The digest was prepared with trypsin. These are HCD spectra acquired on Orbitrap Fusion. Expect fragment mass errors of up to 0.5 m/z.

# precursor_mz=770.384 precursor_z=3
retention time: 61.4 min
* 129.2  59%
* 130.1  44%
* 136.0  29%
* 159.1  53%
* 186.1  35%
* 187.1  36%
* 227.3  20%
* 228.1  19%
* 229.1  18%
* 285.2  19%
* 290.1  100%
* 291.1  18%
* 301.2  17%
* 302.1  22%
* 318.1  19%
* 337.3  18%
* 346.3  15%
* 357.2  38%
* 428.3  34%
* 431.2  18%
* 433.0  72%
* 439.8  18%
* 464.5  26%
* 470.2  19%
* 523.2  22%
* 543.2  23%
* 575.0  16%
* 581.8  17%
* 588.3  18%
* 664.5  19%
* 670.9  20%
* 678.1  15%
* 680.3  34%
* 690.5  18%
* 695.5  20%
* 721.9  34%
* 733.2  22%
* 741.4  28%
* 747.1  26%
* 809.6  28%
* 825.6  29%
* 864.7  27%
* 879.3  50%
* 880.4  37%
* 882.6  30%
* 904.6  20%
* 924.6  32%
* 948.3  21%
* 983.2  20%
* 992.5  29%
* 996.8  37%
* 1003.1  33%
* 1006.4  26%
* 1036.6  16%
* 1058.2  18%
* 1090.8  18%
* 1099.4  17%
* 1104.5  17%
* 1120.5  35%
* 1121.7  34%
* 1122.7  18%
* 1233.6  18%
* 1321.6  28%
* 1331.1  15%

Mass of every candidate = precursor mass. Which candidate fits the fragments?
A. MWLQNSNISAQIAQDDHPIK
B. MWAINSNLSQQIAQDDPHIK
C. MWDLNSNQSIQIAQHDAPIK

C = MWDLNSNQSIQIAQHDAPIK. Matched b and y ions per candidate: 5 for A, 6 for B and 15 for C.

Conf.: 0.99
Fragment assignments:
* 357.2 = y3+
* 428.3 = y4+
* 543.2 = y5+
* 680.3 = y6+
* 879.3 = y8+
* 992.5 = y9+
* 1120.5 = y10+
* 1233.6 = y11+
* 825.6 = y15++
* 882.6 = y16++
* 996.8 = y18++
* 318.1 = b2+
* 433.0 = b3+
* 290.1 = a2+
* 159.1 = imm(W)
* 880.4 = y8+ M+1